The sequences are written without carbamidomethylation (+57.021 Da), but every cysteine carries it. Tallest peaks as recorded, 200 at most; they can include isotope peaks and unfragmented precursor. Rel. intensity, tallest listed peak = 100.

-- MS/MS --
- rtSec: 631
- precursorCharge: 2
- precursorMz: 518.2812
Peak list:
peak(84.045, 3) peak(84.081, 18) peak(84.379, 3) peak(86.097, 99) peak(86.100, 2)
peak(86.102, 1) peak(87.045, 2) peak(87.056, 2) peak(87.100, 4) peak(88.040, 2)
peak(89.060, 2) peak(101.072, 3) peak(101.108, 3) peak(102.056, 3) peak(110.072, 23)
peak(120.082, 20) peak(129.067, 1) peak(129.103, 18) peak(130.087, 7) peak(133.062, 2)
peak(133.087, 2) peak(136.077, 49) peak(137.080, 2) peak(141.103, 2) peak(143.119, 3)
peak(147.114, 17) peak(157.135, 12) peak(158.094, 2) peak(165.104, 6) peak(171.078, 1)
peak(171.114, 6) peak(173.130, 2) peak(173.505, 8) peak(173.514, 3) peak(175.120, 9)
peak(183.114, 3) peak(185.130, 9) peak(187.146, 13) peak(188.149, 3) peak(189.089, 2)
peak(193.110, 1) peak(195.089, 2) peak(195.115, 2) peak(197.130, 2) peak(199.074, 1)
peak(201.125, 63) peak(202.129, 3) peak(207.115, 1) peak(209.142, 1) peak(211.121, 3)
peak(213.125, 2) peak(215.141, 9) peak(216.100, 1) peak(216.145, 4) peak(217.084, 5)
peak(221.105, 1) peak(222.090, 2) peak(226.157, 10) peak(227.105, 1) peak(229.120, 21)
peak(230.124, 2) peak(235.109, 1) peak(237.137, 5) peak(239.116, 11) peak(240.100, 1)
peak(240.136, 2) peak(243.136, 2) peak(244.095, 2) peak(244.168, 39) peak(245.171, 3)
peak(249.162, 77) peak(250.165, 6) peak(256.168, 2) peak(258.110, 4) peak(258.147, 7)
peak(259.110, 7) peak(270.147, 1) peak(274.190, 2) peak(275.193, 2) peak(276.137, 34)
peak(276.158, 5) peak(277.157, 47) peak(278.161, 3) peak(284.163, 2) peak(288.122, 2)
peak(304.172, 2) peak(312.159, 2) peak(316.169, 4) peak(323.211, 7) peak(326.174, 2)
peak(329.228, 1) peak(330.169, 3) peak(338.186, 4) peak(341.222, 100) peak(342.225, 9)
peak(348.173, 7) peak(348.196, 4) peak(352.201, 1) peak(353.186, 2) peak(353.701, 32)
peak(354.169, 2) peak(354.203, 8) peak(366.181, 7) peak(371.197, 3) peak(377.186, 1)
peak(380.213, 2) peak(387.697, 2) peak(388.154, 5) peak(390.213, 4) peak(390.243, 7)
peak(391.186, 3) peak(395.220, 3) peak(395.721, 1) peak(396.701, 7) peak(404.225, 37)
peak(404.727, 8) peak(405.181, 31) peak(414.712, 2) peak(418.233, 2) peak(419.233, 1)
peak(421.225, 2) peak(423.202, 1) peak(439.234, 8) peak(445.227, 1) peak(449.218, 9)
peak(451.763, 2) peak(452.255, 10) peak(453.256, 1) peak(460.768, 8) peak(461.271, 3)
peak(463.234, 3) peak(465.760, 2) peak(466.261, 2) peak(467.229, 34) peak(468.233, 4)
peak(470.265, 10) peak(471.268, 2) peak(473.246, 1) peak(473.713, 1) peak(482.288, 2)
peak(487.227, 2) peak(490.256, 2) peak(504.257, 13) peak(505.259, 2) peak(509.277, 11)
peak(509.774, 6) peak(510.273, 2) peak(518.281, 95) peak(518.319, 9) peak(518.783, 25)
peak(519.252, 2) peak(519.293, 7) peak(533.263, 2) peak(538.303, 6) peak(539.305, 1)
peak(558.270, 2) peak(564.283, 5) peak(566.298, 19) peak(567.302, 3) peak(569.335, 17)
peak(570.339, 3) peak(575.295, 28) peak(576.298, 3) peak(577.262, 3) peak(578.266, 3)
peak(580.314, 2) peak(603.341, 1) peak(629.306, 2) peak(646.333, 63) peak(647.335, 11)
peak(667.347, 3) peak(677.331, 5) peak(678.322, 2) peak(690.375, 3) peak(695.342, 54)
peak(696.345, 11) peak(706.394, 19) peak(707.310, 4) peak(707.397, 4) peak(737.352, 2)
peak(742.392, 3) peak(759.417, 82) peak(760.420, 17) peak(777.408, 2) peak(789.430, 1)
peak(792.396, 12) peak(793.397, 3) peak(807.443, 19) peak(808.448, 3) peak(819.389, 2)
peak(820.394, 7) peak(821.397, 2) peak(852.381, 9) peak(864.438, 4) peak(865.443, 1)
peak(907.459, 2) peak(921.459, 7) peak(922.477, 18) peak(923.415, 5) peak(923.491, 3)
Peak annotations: 147.114: y1; 244.168: y2; 341.222: y3; 470.265: y4; 569.335: y5; 706.394: y6; 353.701: y6(2+); 807.443: y7; 404.225: y7(2+); 460.768: y8(2+); 229.120: b2; 330.169: b3; 467.229: b4; 566.298: b5; 695.342: b6; 348.173: b6(2+); 792.396: b7; 396.701: b7(2+); 445.227: b8(2+); 129.103: y1-18; 130.087: y1-17; 226.157: y2-18; 323.211: y3-18; 452.255: y4-18; 789.430: y7-18; 395.220: y7-18(2+); 451.763: y8-18(2+); 312.159: b3-18; 449.218: b4-18; 677.331: b6-18; 387.697: b7-18(2+); 88.040: a1; 201.125: a2; 439.234: a4; 538.303: a5; 667.347: a6; 509.277: prec-18(2+); 518.281: prec(2+); 187.146: int LT-28; 195.115: int PP; 197.130: int LT-18; 209.142: int HV-28; 211.121: int TH-28; 215.141: int LT; 221.105: int TH-18; 227.105: int EP; 237.137: int HV; 239.116: int TH; 326.174: int VEP; 338.186: int THV; 352.201: int LTH; 366.181: int HVE; 463.234: int HVEP; 84.045: E-18 immonium; 84.081: K-17 immonium; 86.097: L/I immonium; 101.108: K immonium; 102.056: E immonium; 110.072: H immonium; 188.149: int LT-28 13C; 202.129: a2 13C; 230.124: b2 13C; 245.171: y2 13C; 342.225: y3 13C; 354.203: y6(2+) 13C; 395.721: y7-18(2+) 13C; 404.727: y7(2+) 13C; 453.256: y4-18 13C; 461.271: y8(2+) 13C; 468.233: b4 13C; 471.268: y4 13C; 509.774: prec-18(2+) 13C; 510.273: prec-18(2+) 13C2; 518.783: prec(2+) 13C; 539.305: a5 13C; 567.302: b5 13C; 570.339: y5 13C; 696.345: b6 13C; 707.397: y6 13C; 793.397: b7 13C; 808.448: y7 13C
Suggested sequence: DLTHVEPPK, firm, 99%
Chemical formula: C46H74N12O15; Theoretical neutral mass: 1034.5397 Da; Explained intensity: 56%; Cleavages seen: 8 of 8; From protein: Ketol-acid reductoisomerase, mitochondrial (ILV5, P06168); Neutral mass: 1034.548 Da
Likely interfering peptide: LGSSSLVDEK/2 at m/z 517.78, with 171.114: b2; 258.147: b3; 276.158: y2; 391.186: y3; 490.256: y4; 603.341: y5; 690.375: y6; 777.408: y7; 864.438: y8; 921.459: y9

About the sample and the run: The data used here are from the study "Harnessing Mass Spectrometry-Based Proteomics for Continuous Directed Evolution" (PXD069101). The sample was sourced from Saccharomyces cerevisiae. Yeast OrthoRep populations carrying the Arabidopsis methionine synthases AtMS1 or AtMS2 were continuously evolved under rising selenomethionine in methionine-free medium. Label-free untargeted proteomics compared evolved with unevolved (starter) populations of each enzyme to assess target enzyme abundance and host methionine metabolic adaptation. Sample conditions: method: nano C18 LC, Orbitrap Fusion DDA, label-free. enzyme=trypsin. Fragmented by HCD.